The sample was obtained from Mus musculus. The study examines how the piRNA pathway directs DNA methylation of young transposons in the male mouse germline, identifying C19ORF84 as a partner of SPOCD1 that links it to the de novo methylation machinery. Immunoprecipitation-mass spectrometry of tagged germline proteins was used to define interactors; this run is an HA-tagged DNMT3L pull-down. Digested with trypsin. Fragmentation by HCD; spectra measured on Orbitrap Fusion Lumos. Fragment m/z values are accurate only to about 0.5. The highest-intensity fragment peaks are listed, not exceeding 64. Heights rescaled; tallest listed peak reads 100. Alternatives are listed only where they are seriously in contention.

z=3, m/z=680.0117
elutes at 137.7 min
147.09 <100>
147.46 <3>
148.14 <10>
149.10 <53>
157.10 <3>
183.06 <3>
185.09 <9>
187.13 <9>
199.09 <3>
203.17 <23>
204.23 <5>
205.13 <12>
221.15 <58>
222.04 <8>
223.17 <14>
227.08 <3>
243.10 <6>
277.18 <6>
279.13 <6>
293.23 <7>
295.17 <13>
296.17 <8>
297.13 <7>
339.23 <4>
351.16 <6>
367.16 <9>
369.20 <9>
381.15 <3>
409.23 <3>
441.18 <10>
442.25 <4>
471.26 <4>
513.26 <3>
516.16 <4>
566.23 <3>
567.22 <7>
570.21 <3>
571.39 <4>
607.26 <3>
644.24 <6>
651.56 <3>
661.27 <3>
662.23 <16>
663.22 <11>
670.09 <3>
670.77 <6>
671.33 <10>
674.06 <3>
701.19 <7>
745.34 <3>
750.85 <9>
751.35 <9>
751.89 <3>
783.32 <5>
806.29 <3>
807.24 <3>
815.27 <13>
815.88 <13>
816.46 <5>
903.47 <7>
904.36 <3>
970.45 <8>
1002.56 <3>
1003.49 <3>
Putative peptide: (pyro)-QLALETIDINKDPYFM(ox)K [99%]
Modified residues: cyclisation to pyroglutamate on the N-terminus and oxidation on M16; Calculated mass: 2037.0129 Da; Explained intensity: 36%; Cleavages seen: 5 of 16; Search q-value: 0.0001; Protein match: Splicing factor 3A subunit 2 (Sf3a2, Q62203); Residues: 32-48; Order taken from the database: Q1-L4, T6-D12, P13-Y14, F15-M16
Annotation: {"147.09": "y1", "221.15": "y3++", "815.27": "y13++", "205.13": "b4++", "441.18": "y3", "750.85": "y12++", "279.13": "b3-NH3", "351.16": "y5++", "442.25": "y3 iso1", "409.23": "b4"}